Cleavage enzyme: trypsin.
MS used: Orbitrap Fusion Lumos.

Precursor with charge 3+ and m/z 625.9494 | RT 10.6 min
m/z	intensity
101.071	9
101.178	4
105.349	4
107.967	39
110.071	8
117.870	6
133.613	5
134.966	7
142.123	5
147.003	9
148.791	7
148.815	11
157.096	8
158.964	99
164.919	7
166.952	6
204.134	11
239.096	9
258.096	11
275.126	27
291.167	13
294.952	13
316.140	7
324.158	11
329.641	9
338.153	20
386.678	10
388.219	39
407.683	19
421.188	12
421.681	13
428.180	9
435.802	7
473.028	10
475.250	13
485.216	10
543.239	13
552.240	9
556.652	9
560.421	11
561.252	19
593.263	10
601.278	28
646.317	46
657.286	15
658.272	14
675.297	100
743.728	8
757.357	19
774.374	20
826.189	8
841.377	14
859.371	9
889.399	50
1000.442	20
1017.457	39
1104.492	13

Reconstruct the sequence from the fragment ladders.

For the precursor at m/z 625.9494 in charge state 3+, the neutral mass is 1874.826 Da.

Beginning at water plus a proton (19.018), read the y ions from the C-terminus:
y2 204.134: +185.116 = possibly G + K
y3 291.167: +87.033 = S
y4 388.219: +97.052 = P
y5 475.250: +87.031 = S
y7 646.317: +171.067 = possibly G + N
y8 774.374: +128.057 = Q
y9 889.399: +115.025 = D
y10 1017.457: +128.058 = Q
y11 1104.492: +87.035 = S
Step from the last y ion to MH+: 771.34 = a gap of unknown composition

Take a proton (1.007) as the start and read the b series from the N-terminus:
b2 275.126: +274.119 = perhaps H + H
b? 561.252: +286.126 = a gap of unknown composition
b? 675.297: +114.045 = N
b? 859.371: +184.074 = possibly P + S

Joining the ladders at b 675.297 and y 1104.492: 97.05 = P

These singly charged ions give only part of the sequence: [274.119 Da][286.126 Da]NPSQDQ[171.067 Da]SPS[185.116 Da].

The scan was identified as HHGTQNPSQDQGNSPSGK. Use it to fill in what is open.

- HH: calculated 274.118, observed 274.119
- GTQ: calculated 286.128, observed 286.126
- GN: calculated 171.064, observed 171.067
- GK: calculated 185.116, observed 185.116
Peptide mass: 1874.826 Da (calculated).

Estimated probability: 99%
What each peak is:
101.07: imm Q
110.07: imm H
204.13: y2
275.13: b2
291.17: y3
329.64: b6-17^2
338.15: b6^2
386.68: b7^2
388.22: y4
421.19: b8-18^2
421.68: b8-17^2
428.18: PSQD internal
475.25: y5
485.22: b9-18^2
543.24: b5-18
561.25: b5
601.28: y12^2
646.32: y7
657.29: b6-18
658.27: b6-17
675.30: b6
757.36: y8-17
774.37: y8
841.38: b8-18
859.37: b8
889.40: y9
1000.44: y10-17
1017.46: y10
1104.49: y11